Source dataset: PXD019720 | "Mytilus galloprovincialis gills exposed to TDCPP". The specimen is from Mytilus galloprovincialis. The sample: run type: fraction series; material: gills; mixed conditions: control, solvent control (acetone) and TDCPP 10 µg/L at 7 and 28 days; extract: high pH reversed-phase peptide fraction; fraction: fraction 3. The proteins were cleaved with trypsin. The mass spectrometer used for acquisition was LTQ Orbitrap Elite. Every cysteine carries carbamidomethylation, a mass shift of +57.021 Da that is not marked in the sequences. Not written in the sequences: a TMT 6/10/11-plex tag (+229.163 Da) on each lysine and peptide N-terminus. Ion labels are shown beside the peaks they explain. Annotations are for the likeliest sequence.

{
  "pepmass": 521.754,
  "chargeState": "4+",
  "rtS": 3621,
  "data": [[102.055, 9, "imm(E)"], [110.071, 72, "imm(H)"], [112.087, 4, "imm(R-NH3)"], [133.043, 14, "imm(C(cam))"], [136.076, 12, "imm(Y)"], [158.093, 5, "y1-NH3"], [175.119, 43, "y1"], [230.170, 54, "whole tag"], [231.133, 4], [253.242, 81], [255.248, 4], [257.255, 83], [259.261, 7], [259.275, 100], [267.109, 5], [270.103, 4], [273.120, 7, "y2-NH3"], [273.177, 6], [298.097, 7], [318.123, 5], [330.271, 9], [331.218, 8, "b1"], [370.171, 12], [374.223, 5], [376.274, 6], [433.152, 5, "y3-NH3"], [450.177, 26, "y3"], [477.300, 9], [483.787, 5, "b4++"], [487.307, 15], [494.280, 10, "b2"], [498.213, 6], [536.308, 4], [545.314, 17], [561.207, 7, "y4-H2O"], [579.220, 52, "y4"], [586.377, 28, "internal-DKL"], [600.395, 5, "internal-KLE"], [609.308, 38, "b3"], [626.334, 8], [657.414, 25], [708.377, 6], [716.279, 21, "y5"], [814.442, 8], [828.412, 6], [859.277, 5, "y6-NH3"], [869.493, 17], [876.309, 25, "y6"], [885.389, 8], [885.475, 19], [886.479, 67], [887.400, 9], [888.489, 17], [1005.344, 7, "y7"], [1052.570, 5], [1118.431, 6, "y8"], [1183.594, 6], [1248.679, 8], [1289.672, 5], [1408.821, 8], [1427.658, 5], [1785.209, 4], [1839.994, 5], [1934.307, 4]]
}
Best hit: TYDKLECHECDR
Chance of being right: 99%
Close rivals: none
Mods: only the fixed ones | Chemical formula: C81[13C]8H140N22[15N]2O29S2 | Calculated mass: 2082.9869 Da | Matched intensity: 43% | Bonds covered: 10 of 11 | Protein: Uncharacterized protein (MGAL_10B042003, A0A8B6BYF3) | Protein positions: 23-34 | Species: Mytilus galloprovincialis | Neutral mass: 2082.987 Da | Order not fixed by the main ion series: C10-D11